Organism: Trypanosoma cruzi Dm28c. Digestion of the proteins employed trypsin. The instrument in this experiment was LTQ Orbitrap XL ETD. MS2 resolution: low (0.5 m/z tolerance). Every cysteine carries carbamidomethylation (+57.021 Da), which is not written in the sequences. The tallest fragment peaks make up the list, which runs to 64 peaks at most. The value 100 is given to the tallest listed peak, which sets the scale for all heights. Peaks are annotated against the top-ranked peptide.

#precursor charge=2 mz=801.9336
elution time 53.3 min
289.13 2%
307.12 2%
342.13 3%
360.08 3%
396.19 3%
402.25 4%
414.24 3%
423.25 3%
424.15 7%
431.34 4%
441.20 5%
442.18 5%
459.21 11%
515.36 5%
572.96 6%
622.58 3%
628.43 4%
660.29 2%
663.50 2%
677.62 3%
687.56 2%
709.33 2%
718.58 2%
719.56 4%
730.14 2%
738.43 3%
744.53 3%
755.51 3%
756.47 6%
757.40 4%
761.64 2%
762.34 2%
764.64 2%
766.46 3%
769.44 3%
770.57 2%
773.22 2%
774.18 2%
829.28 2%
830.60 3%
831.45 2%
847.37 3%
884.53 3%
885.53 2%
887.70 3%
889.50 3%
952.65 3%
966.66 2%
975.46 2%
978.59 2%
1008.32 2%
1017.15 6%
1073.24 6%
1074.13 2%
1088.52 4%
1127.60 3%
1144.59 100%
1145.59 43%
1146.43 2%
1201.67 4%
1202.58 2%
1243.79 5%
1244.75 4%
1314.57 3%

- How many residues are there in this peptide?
  14 residues long.

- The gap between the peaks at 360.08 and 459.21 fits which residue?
  With a residue mass of 99.07, valine (V) matches the gap of 99.13.

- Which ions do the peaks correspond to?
  289.13 → y2 +NR
402.25 → y3 +L
515.36 → y4 +L
628.43 → y5 +L
756.47 → y6 +Q
884.53 → y7 +Q
1144.59 → y9 +PY
1243.79 → y10 +V
360.08 → b4
459.21 → b5 +V
847.37 → b8 +PYQ
975.46 → b9 +Q
1088.52 → b10 +L
1201.67 → b11 +L
738.43 → y6-H2O
1127.60 → y9-NH3
342.13 → b4-H2O
441.20 → b5-H2O
442.18 → b5-NH3
885.53 → y7 isotope
1145.59 → y9 isotope
1202.58 → b11 isotope
1244.75 → y10 isotope

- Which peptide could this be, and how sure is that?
  * SGSQVPYQQLLLNR (very strong)

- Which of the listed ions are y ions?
  y2, y3, y4, y5, y6, y7, y9 and y10.

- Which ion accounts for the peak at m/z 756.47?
  That's y6 at m/z 756.47, in other words the last 6 residues (QLLLNR), charge 1+.